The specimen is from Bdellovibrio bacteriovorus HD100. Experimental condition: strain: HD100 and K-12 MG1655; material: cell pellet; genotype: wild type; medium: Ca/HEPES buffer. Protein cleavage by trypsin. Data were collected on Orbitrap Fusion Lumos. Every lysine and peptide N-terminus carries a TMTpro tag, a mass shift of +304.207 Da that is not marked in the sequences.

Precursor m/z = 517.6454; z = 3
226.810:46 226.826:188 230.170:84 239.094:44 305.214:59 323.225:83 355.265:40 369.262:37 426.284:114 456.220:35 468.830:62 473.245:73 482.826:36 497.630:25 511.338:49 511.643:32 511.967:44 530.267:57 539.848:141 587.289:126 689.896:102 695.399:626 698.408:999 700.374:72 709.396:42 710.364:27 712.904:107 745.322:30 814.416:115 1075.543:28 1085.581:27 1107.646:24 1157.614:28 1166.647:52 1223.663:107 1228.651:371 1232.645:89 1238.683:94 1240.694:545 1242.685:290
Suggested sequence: KNIGGPGGSR - 0.99
PTMs: only the fixed ones
Elemental formula: C54[13C]14H117N17[15N]4O19
Mass error: -2.7 ppm
Matched intensity: 19%
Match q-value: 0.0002
Protein match: Signal transduction protein (Bd1971, Q6MLN6)
Precursor neutral mass: 1549.914 Da
Residues whose order the peaks leave open: P6-R10
Ion assignments: 305.214 is whole tag, 369.262 is b1++, 426.284 is b2++, 456.220 is y5-NH3+, 473.245 is y5+, 482.826 is b3++, 511.338 is b4++, 511.643 is parent-H2O+++, 511.967 is parent-NH3+++, 530.267 is y6+, 539.848 is b5++, 587.289 is y7+, 700.374 is y8+, 814.416 is y9+